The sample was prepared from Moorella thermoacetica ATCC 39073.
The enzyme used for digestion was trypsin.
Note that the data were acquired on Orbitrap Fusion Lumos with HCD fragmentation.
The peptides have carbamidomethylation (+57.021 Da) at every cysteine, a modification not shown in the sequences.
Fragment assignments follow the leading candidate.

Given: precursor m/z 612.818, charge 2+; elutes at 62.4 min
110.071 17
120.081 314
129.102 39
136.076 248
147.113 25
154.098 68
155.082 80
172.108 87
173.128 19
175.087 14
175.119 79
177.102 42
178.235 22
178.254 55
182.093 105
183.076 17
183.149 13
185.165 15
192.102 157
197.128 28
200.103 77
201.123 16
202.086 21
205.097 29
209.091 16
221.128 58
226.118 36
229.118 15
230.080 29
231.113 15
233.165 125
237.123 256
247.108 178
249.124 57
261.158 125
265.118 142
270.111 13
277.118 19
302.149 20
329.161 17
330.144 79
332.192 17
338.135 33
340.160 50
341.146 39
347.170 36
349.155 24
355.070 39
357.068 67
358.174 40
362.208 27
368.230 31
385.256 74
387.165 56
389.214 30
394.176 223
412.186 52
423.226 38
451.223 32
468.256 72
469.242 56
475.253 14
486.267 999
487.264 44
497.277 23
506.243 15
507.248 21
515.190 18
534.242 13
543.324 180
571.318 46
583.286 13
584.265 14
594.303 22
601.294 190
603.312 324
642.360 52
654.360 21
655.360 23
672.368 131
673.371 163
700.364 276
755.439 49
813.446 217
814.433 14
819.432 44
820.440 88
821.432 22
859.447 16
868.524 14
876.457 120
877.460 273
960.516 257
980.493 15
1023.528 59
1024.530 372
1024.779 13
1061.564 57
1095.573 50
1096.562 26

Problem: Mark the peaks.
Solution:
147.113 y1 +K
261.158 y2 +N
332.192 y3 +A
389.214 y4 +G
486.267 y5 +P
601.294 y6 +D
700.364 y7 +V
813.446 y8 +L
960.516 y9 +F
1061.564 y10 +T
265.118 b2 +YT
412.186 b3 +F
129.102 y1-18
469.242 y5-17
583.286 y6-18
584.265 y6-17
247.108 b2-18
394.176 b3-18
237.123 a2
155.082 int(PG)
221.128 int(TF-28)
226.118 int(PGA)
231.113 int(TF-18)
249.124 int(TF)
270.111 int(DPG)
340.160 int(PGAN)
341.146 int(DPGA)
362.208 int(TFL)
475.253 int(FLVD)
120.081 imm(F)
136.076 imm(Y)

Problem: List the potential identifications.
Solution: YTFLVDPGANK, 0.99
Likely co-fragmented peptide: QAFGFEGTPIR (2+), giving y1 175.119, b2 200.103, b3 347.170, y3 385.256, y5 543.324, y6 672.368, y7 819.432, y8 876.457, y9 1023.528